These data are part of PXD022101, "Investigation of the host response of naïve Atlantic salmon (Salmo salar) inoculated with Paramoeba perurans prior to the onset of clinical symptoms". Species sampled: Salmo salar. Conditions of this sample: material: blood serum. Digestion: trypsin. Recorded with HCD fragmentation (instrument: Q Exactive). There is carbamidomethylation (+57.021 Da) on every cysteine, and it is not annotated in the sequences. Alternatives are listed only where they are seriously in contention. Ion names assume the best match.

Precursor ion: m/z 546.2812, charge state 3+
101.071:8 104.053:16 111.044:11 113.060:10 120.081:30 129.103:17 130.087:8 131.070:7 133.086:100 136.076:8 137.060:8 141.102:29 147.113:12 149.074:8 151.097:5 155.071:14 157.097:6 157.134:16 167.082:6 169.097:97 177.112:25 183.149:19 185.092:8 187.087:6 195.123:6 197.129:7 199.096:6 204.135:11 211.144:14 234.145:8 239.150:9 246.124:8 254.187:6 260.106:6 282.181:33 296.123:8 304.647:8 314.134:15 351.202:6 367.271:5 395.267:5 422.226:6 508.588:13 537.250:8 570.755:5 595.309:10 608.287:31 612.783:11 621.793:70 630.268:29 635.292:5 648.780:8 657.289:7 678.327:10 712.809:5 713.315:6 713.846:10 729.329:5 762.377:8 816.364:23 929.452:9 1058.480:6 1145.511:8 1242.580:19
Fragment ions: none
Best match: no confident match
Precursor neutral mass: 1635.822 Da